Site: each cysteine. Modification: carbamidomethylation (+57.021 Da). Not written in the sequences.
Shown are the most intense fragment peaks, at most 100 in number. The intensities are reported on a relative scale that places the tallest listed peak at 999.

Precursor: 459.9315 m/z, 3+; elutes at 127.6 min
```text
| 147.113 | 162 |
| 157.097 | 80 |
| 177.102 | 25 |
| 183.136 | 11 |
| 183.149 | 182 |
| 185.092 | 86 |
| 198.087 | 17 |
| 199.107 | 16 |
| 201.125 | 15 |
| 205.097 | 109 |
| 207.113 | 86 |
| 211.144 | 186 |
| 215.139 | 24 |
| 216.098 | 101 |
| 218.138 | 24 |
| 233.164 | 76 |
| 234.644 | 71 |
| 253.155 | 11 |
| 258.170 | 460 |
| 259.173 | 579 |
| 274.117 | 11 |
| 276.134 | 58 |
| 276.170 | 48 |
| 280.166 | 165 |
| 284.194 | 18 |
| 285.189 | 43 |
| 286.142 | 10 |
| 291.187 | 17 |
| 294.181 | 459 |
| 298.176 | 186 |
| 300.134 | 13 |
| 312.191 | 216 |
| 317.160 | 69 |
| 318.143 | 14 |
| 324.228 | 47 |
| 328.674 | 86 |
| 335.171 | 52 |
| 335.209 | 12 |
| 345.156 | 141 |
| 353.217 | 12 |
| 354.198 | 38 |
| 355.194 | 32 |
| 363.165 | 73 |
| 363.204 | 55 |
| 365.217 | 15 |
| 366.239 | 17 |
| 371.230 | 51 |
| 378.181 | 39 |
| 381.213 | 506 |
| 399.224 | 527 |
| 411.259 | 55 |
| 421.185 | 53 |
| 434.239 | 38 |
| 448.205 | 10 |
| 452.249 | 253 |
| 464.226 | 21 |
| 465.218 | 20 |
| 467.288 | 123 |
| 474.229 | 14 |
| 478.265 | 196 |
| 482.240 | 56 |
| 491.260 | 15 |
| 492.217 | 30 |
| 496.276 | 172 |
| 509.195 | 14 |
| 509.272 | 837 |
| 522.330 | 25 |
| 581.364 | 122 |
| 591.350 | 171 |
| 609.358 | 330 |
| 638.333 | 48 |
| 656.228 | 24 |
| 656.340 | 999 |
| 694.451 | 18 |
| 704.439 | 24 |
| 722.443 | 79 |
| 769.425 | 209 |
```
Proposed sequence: SPLTPIIFGASFK
Conf.: almost certain
Alternative assignments: none
PTMs: none; Error: +1.7 ppm; Backbone bonds with an ion: 11 of 12; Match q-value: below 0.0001; Species: Bdellovibrio bacteriovorus; Precursor neutral mass: 1376.773 Da; Stretches of unproven order: S1-P2
Peak identities: 147.113 = y_1 | 157.097 = a_2 | 177.102 = internal-FG-CO | 183.149 = internal-PL-CO | 185.092 = b_2 | 198.087 = internal-GAS-H2O | 199.107 = internal-TP | 205.097 = internal-FG | 211.144 = internal-PL | 215.139 = internal-LT | 216.098 = internal-GAS | 276.134 = internal-FGA | 276.170 = y_2-H2O | 280.166 = b_3-H2O | 294.181 = y_2 | 298.176 = b_3 | 312.191 = internal-PLT | 324.228 = internal-PII | 328.674 = y_6^2 | 363.165 = internal-FGAS | 363.204 = y_3-H2O | 371.230 = a_4 | 381.213 = y_3 | 399.224 = b_4 | 434.239 = y_4-H2O | 452.249 = y_4 | 478.265 = b_5-H2O | 491.260 = y_5-H2O | 496.276 = b_5 | 509.272 = y_5 | 522.330 = internal-PLTPI | 581.364 = a_6 | 591.350 = b_6-H2O | 609.358 = b_6 | 638.333 = y_6-H2O | 656.340 = y_6 | 694.451 = a_7 | 704.439 = b_7-H2O | 722.443 = b_7 | 769.425 = y_7

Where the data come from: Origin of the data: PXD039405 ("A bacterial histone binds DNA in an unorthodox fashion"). Sample conditions: organism: Bdellovibrio bacteriovorus; material: cells; extract: whole cell extract; method: Q Exactive, HCD, 120 min gradient. The peptides result from digestion with trypsin. How were the ions fragmented? By HCD.